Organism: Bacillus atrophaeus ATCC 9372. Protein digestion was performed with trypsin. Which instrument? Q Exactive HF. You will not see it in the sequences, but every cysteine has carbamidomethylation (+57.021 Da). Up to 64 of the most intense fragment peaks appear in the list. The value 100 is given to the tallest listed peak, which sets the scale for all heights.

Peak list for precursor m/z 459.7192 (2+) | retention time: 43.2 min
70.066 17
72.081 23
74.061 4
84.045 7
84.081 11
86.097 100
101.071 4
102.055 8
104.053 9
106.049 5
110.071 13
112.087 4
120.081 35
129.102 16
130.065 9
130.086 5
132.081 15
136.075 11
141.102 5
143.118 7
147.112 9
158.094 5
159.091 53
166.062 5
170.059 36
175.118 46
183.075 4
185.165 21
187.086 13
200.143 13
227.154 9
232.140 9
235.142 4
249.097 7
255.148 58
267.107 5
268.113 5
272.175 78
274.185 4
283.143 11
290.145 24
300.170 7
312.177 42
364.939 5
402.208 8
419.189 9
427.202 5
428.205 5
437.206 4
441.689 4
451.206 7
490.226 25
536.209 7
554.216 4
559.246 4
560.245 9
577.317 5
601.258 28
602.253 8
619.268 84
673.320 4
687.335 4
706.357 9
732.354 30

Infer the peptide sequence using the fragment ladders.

The precursor m/z of 459.7192 at charge 2+ translates to a neutral mass of 917.424 Da.

y ladder, read from the C-terminal end, beginning with water plus a proton (19.018):
y1 175.118: +156.100 = R
y2 290.145: +115.027 = D
y3 419.189: +129.044 = E
y4 490.226: +71.037 = A
y5 619.268: +129.042 = E
y6 732.354: +113.086 = L/I
Whole peptide (MH+) minus the last y ion: 186.08 = W

The peptide comes out as WIEAEDR, calculated mass 917.424 Da. Note that the steps do not separate L from I.

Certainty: 0.99
Interpreted peaks: 175.118 (y(1)) | 290.145 (y(2)) | 419.189 (y(3)) | 490.226 (y(4)) | 619.268 (y(5)) | 732.354 (y(6)) | 300.170 (b(2)) | 158.094 (y(1)-NH3) | 601.258 (y(5)-H2O) | 272.175 (a(2)) | 451.206 (p-NH3++) | 84.045 (imm E-H2O) | 86.097 (imm L/I) | 102.055 (imm E) | 112.087 (imm R-NH3) | 159.091 (imm W)